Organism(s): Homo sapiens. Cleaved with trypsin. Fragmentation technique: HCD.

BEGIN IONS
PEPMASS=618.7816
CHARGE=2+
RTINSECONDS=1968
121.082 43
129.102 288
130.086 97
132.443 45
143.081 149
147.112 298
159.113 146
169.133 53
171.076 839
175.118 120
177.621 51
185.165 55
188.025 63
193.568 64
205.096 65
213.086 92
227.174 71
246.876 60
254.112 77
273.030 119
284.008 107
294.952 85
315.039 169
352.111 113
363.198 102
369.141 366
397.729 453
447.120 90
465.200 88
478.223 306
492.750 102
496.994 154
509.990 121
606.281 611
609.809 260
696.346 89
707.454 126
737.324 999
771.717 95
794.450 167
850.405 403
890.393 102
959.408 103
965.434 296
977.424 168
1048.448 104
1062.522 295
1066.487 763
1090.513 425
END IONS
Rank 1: [+42.0106]-QTDLMQDTSR - 99%
Mods: acetylation on the N-terminus
Formula: C48H81N15O21S
Monoisotopic mass: 1235.5452 Da
Precursor error: +2.8 ppm
Share of listed intensity explained: 50%
Cleavages seen: 8 of 9
Protein match: Oncostatin-M (OSM, P13725)
Organism: Homo sapiens
Peak assignments: 737.324 y_6 | 171.076 b_1 | 1066.487 y_9 | 606.281 y_5 | 850.405 y_7 | 369.141 b_3-H2O | 478.223 y_4 | 965.434 y_8 | 143.081 a_1 | 175.118 y_1 | 363.198 y_3 | 254.112 b_2-H2O